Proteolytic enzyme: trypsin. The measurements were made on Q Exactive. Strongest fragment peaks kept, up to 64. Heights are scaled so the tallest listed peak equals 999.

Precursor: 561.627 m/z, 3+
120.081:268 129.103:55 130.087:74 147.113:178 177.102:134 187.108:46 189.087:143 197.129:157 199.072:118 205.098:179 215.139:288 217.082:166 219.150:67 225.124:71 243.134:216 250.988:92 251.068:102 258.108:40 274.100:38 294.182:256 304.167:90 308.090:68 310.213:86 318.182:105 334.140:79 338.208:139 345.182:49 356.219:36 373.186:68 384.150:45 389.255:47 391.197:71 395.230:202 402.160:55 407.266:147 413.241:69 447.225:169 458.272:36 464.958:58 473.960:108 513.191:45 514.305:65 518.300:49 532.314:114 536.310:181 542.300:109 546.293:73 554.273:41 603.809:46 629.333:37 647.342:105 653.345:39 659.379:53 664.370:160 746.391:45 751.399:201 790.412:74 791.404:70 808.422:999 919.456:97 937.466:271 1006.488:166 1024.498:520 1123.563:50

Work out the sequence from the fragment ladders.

The precursor, m/z 561.627 with charge state 3+, has neutral mass 1681.859 Da.

Reading the y ions from the C-terminus, with water plus a proton (19.018) as the start:
y1 147.113: +128.095 = K
y2 294.182: +147.069 = F
y3 407.266: +113.084 = L/I
y4 536.310: +129.044 = E
y5 664.370: +128.060 = Q
y6 751.399: +87.029 = S
y7 808.422: +57.023 = G
y8 937.466: +129.044 = E
y9 1024.498: +87.032 = S
y10 1123.563: +99.065 = V
Interval from the last y ion to the full peptide (MH+): 559.30 = an unresolved gap

b series read N-terminus first; origin at a proton (1.007):
b2 243.134: +242.127 = a gap that fits E + L/I, or K + N (order open)
b3 356.219: +113.085 = L/I
b4 413.241: +57.022 = G
b6 659.379: +246.138 = a gap that fits F + V (order open)

Joining the ladders at b 413.241 and y 1123.563: 147.07 = F

That gives {242.127}LGFVSEGSQELFK; these steps do not settle the rest. L stands for leucine or isoleucine, which have the same mass.

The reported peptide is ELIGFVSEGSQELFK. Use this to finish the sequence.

242.127: EL, 242.127 by calculation
Calculated mass 1681.856 Da; observed 1681.859 Da.

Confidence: 0.99
Peak assignments: y7 at 808.42; y9 at 1024.50; a2 at 215.14; y8 at 937.47; Imm-F at 120.08; y2 at 294.18; b2 at 243.13; b4-18 at 395.23; y6 at 751.40; y4 at 536.31; internal GF at 205.10; y1 at 147.11; y9-18 at 1006.49; internal SE at 217.08; y5 at 664.37; y3 at 407.27; internal SE-28 at 189.09; b3-18 at 338.21; internal GF-28 at 177.10; internal SE-18 at 199.07; b5-18 at 542.30; internal IGF at 318.18; y5-17 at 647.34; y8-18 at 919.46; internal GFV at 304.17; y7-18 at 790.41; y1-17 at 130.09; internal GFVS at 391.20; b2-18 at 225.12; b4 at 413.24; internal EGSQ at 402.16; y1-18 at 129.10; b6 at 659.38; y10 at 1123.56; y4-18 at 518.30; y3-18 at 389.26; internal VS at 187.11; internal QE at 258.11; b3 at 356.22